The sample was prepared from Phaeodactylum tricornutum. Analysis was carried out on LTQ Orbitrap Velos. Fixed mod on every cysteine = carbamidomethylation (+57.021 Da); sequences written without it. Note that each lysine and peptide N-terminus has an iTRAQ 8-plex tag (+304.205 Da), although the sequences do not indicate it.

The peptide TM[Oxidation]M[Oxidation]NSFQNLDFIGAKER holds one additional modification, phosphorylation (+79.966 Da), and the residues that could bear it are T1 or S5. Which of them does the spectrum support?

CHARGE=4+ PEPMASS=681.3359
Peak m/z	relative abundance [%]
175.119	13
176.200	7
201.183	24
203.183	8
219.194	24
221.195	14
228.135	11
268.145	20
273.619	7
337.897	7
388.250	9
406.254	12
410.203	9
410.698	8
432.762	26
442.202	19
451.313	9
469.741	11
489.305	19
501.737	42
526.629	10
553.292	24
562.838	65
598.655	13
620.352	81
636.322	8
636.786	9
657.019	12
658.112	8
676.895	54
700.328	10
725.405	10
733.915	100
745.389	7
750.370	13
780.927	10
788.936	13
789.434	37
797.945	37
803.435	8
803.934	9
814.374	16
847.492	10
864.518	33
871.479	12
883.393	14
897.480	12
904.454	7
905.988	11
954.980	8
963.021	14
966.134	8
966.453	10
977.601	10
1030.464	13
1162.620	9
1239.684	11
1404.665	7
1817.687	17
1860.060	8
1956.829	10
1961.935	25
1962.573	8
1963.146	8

The observation of b1 at 406.254, b2 at 553.292 and b4 at 814.374 is consistent with S5 and inconsistent with T1. The site turns out to be S5: TM[Oxidation]M[Oxidation]NS[Phospho]FQNLDFIGAKER.

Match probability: 0.99
Matched peaks:
y1: 175.119
int(NL): 228.135
b1: 406.254
y5++: 432.762
y6++: 489.305
b2: 553.292
y7++: 562.838
y8++: 620.352
b3-CH4SO: 636.322
y9++: 676.895
b3: 700.328
y10-NH3++: 725.405
y10++: 733.915
b4-CH4SO: 750.370
y11-H2O++: 788.936
y11-NH3++: 789.434
y11++: 797.945
b4: 814.374
y5-NH3: 847.492
y5: 864.518
y12++: 871.479
b5-H3PO4: 883.393
y13-H3PO4++: 905.988
y13++: 954.980
y6: 977.601
b6-H3PO4: 1030.464
y8: 1239.684